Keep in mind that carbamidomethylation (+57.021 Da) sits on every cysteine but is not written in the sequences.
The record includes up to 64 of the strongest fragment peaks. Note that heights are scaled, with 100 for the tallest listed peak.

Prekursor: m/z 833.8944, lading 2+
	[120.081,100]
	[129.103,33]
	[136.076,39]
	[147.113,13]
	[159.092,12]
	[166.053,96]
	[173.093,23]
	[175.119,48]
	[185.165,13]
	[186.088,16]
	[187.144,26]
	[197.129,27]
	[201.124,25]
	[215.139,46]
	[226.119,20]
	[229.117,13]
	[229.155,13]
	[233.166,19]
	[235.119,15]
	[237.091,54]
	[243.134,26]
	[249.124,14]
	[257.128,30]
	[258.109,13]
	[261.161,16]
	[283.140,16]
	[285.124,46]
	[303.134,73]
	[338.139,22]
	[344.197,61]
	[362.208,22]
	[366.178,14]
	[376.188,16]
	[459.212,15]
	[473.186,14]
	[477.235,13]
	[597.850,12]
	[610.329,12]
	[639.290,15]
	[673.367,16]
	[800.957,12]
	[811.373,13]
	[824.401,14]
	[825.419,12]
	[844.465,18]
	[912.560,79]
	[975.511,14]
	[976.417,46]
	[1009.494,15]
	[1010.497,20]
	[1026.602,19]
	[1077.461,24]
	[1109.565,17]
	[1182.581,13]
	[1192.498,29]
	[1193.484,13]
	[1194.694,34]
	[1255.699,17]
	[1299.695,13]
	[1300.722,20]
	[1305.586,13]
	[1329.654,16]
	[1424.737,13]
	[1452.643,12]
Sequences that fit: {"ITFLDTPGHEAFTAM(+15.99)": "75%", "LTFLDTPGHEAFTAM(+15.99)": "25%"}
Precursor neutral mass: 1665.774 Da
Peak labels (first sequence): 120.081 [immonium F]; 166.053 [y1]; 173.093 [y2-CH4SO]; 187.144 [a2]; 197.129 [b2-H2O]; 215.139 [b2]; 237.091 [y2]; 338.139 [y3]; 344.197 [b3-H2O]; 362.208 [b3]; 376.188 [int(FLD)]; 477.235 [int(TFLD)]; 639.290 [int(PGHEAF)]; 976.417 [y9]; 1077.461 [y10]; 1182.581 [b11]; 1192.498 [y11]; 1305.586 [y12]; 1329.654 [b12]; 1452.643 [y13]

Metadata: Enzyme: trypsin. These are HCD spectra acquired on Q Exactive.